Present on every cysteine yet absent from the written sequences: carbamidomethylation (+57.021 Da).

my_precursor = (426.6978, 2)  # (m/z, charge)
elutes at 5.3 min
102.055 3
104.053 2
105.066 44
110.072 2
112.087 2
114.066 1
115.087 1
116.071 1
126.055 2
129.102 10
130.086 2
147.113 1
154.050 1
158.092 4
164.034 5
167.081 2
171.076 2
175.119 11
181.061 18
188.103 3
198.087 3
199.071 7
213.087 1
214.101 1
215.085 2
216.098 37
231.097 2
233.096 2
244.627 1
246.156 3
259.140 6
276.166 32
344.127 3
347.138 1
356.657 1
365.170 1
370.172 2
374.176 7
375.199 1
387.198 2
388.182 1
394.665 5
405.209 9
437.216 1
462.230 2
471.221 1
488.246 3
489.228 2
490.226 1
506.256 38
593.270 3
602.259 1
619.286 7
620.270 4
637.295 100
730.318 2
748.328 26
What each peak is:
637.30: y5
506.26: y4
216.10: b2
276.17: y2
748.33: y6-17
175.12: y1
405.21: y3
199.07: b2-17
374.18: y6-18^2
619.29: y5-18
259.14: y2-17
158.09: y1-17
620.27: y5-17
102.06: E immonium
188.10: a2
488.25: y4-18
198.09: b2-18
104.05: M immonium
215.09: internal-MT-18
231.10: internal-TE
112.09: R-17 immonium
489.23: y4-17
233.10: internal-MT
387.20: y3-18
244.63: y4-18^2
388.18: y3-17
213.09: internal-TE-18
347.14: b3
Peptide matches:
  SQMTETR (99%)
Theoretical neutral mass: 851.3807 Da
Error: +0.4 ppm
Bonds covered: 5 of 6
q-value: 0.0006
Protein: Titin (TTN, Q8WZ42)
Taxon: Homo sapiens
Measured neutral mass: 851.381 Da
Stretches of unproven order: S1-Q2

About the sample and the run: Sample from Homo sapiens. Sample details: material: right atrium biopsy; clinical group: mitral valve regurgitation; fraction: 5. The peptides come from proteins digested with trypsin. Peptides were fragmented with HCD and the spectra were recorded on Q Exactive.